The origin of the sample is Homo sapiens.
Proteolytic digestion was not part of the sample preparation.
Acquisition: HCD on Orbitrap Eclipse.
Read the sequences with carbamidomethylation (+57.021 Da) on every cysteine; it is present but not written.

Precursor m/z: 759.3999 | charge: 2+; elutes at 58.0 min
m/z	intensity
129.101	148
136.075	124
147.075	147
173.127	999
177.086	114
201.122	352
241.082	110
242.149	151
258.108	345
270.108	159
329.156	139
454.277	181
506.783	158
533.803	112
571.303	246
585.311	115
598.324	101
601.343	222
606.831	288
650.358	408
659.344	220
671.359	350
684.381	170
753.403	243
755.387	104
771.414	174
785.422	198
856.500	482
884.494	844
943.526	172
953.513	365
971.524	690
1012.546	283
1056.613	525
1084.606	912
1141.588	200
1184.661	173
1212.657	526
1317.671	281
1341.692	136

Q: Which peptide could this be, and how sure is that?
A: SLPRFPSVSLQEAS 0.99

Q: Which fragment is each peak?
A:
173.127 → a2
177.086 → y2
201.122 → b2
242.149 → int. LQ
258.108 → int. QE
454.277 → b4
533.803 → b10-H2O++
585.311 → int. PRFPS
598.324 → b11-NH3++
601.343 → b5
606.831 → b11++
659.344 → y12++
671.359 → b12++
684.381 → int. PRFPSV
785.422 → b7
856.500 → a8
884.494 → b8
943.526 → a9
953.513 → b9-H2O
971.524 → b9
1056.613 → a10
1084.606 → b10
1212.657 → b11
1317.671 → y12
1341.692 → b12

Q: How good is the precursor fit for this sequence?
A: Error in ppm: -2.2 (calculated m/z 759.4016).

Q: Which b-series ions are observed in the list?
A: b2, b4, b5, b7, b8, b9, b10, b11 and b12.

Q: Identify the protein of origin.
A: Proline-rich protein 4 (PRR4, Q16378), residues 103 to 116.

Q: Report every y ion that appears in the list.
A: y2 and y12.